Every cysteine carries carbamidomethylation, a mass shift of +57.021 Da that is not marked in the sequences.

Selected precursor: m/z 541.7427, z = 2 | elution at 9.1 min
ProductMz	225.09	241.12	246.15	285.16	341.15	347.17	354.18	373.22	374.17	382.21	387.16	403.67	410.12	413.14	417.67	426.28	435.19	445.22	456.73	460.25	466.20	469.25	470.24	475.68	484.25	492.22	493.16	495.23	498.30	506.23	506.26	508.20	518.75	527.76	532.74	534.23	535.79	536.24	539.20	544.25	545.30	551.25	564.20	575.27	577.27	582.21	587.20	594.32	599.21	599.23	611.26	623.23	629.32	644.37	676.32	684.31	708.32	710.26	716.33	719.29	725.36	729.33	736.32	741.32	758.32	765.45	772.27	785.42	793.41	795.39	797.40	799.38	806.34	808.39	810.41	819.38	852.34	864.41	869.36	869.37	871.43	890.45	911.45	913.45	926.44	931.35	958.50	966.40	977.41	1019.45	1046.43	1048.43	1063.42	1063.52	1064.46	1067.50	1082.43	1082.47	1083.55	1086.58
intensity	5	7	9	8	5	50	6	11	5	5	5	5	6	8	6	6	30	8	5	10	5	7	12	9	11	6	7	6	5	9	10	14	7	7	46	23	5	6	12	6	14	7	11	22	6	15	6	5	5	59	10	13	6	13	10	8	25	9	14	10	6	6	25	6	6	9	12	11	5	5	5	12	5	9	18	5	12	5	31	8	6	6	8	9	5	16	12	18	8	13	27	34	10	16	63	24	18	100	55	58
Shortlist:
1. VNAAQDLGDR plus an aluminium ion in place of three protons (+23.958 Da), site not determined (highly likely)
Precursor neutral mass: 1081.471 Da
Peaks accounted for:
  347.17 y(3)
  460.25 y(4)
  599.23 y(5)
  869.37 y(8)
  435.19 y(8)^2
  285.16 b(3)
  484.25 b(5)
  623.23 b(6)
  736.32 b(7)
  582.21 y(5)-NH3
  710.26 y(6)-NH3
  852.34 y(8)-NH3
  966.40 y(9)-NH3
  719.29 b(7)-NH3
  708.32 a(7)
  532.74 parent-H2O^2
  1082.47 parent

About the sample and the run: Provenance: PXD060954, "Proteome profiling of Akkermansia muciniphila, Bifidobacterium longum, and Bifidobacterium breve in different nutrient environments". The sample material stems from Akkermansia muciniphila ATCC BAA-835. Recorded for this sample: strain: ATCC BAA-835; treatment: monoculture; medium: BHI base medium; material: cell pellet; time: 24 h. The digest was prepared with trypsin. MS/MS acquired on timsTOF Pro.